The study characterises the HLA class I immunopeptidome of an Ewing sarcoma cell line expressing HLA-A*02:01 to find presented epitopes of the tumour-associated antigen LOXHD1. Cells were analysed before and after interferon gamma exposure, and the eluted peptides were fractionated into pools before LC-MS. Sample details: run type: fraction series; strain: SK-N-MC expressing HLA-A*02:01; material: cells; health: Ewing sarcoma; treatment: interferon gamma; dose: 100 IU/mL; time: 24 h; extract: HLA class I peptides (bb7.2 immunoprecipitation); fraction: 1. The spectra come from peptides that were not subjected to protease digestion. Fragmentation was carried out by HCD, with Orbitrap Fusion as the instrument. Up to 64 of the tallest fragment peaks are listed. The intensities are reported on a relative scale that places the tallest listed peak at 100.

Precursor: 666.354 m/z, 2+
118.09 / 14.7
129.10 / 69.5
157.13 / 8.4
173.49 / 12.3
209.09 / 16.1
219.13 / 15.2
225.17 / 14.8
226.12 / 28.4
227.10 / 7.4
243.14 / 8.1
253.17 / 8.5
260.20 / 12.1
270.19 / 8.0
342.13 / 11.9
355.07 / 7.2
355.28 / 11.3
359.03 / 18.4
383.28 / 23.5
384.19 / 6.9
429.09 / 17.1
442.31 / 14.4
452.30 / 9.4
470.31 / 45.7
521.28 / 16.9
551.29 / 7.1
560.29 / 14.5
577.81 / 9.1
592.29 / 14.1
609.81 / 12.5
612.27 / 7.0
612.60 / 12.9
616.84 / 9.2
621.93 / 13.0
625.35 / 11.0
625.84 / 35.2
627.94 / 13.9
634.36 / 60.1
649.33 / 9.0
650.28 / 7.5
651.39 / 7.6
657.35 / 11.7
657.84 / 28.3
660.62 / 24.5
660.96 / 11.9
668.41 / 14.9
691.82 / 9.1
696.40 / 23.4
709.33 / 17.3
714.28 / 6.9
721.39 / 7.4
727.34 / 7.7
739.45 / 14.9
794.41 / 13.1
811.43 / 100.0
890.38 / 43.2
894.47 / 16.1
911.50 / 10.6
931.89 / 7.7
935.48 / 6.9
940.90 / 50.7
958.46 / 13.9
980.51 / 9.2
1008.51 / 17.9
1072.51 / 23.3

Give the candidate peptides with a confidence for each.
1) RLLSPEDM[Oxidation]NKL [99%]

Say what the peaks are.
253.17 b2-NH3, 260.20 y2, 270.19 b2, 342.13 int PED, 355.28 a3, 383.28 b3, 442.31 a4, 452.30 b4-H2O, 470.31 b4, 521.28 y4, 592.29 b10-NH3^2+, 634.36 p-CH4SO^2+, 657.35 p-H2O^2+, 657.84 p-NH3^2+, 668.41 a6, 696.40 b6, 794.41 b7-NH3, 811.43 b7, 894.47 b8-CH4SO, 958.46 b8, 1008.51 b9-CH4SO, 1072.51 b9

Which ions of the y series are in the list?
y2 and y4.